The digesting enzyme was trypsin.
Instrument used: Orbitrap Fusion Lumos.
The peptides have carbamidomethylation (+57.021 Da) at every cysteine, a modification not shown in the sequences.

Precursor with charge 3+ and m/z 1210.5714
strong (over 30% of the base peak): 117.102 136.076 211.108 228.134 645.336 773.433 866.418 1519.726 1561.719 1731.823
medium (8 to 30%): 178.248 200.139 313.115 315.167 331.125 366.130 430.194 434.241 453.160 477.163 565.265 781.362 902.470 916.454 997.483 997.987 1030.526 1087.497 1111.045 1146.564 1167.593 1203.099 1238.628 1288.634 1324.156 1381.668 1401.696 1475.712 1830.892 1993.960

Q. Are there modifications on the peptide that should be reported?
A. No modification to report.

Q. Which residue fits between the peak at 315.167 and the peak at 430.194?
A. The separation is 115.027, consistent with aspartate (D) at residue mass 115.027.

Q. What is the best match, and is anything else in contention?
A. VQSDYSSTDAGNLANLYVGLCYAHQEKPNWTK
Confidence: 99%

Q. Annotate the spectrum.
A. 136.08 imm. Y; 200.14 a2; 211.11 b2-NH3; 228.13 b2; 313.12 QSD-H2O internal; 315.17 b3; 331.13 QSD internal; 366.13 SDY internal; 430.19 b4; 434.24 y3; 453.16 SDYS internal; 645.34 y5; 773.43 y6; 781.36 y12++; 866.42 y14++; 902.47 y7; 997.48 y16++; 997.99 y16++ iso1; 1030.53 y8; 1111.05 y18++; 1146.56 y19++; 1167.59 y9; 1203.10 y20++; 1238.63 y10; 1288.63 y22++; 1324.16 y23++; 1381.67 y24++; 1401.70 y11; 1475.71 y26++; 1561.72 y12; 1731.82 y14; 1830.89 y15; 1993.96 y16

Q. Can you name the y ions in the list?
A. y3, y5, y6, y7, y8, y9, y10, y11, y12, y14, y15, y16, y18, y19, y20, y22, y23, y24 and y26.

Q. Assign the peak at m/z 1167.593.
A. m/z 1167.593 is y9: the last 9 residues (HQEKPNWTK), charge 1+.

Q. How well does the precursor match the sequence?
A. The error is +0.9 ppm relative to the theoretical m/z of 1210.5704.